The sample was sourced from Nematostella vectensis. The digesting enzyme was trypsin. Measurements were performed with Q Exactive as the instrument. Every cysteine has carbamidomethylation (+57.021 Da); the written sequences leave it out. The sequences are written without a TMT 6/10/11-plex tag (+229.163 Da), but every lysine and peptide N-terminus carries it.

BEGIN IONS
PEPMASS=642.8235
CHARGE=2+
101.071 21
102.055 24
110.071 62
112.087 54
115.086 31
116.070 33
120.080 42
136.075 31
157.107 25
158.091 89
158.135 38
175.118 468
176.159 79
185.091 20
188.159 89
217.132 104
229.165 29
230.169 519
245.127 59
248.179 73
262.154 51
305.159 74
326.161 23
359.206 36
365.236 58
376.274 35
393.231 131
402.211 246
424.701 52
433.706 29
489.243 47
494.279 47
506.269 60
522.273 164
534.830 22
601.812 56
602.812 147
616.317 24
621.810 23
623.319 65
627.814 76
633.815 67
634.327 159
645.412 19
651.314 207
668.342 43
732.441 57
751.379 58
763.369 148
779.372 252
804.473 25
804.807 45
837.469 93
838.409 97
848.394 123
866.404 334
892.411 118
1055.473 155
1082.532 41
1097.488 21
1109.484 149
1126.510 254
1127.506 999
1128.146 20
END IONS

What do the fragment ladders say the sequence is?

Precursor neutral mass is 1283.632 Da (m/z 642.8235, charge state 2+).

Here is the y series, read from the C-terminus and starting from water plus a proton (19.018):
y1 175.118: +156.100 = R
y(n) 506.269: +331.151 = a gap that this step does not resolve
y(n) 634.327: +128.058 = Q
y(n) 763.369: +129.042 = E
y(n) 892.411: +129.042 = E
Last y ion to MH+: 392.23 = Y with the terminal +229.16

b series, N-terminal end first, starting from the mass of a proton (1.007):
b1 393.231: +392.224 = Y with the terminal +229.16
b2 522.273: +129.042 = E
b3 651.314: +129.041 = E
b4 779.372: +128.058 = Q
b5 866.404: +87.032 = S
Subtract the last b ion from the whole peptide (MH+, less water): 400.23 = a gap that this step does not resolve

From b 866.404, y 175.118 and the neutral mass: 244.12 = perhaps F + P, or L/I + M (order unknown)

These singly charged ions give only part of the sequence: YEEQS[244.12 Da]R.

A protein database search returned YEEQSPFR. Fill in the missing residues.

PF weighs 244.121, for the gap of 244.12.
The peptide's calculated mass is 1283.635 Da.

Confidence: 0.99
Peak annotations: 230.169 = whole tag; 175.118 = y1; 866.404 = b5; 779.372 = b4; 402.211 = y3-NH3; 651.314 = b3; 522.273 = b2; 634.327 = y5; 763.369 = y6; 393.231 = b1; 848.394 = b5-H2O; 892.411 = y7; 838.409 = a5; 158.091 = y1-NH3; 305.159 = y2-NH3; 633.815 = precursor-H2O 2+; 623.319 = a3; 506.269 = y4; 245.127 = y4-NH3 2+; 365.236 = a1; 751.379 = a4; 112.087 = immonium R-NH3; 494.279 = a2; 489.243 = y4-NH3; 120.080 = immonium F; 136.075 = immonium Y; 157.107 = y1-H2O; 616.317 = y5-H2O; 102.055 = immonium E; 101.071 = immonium Q; 185.091 = internal SP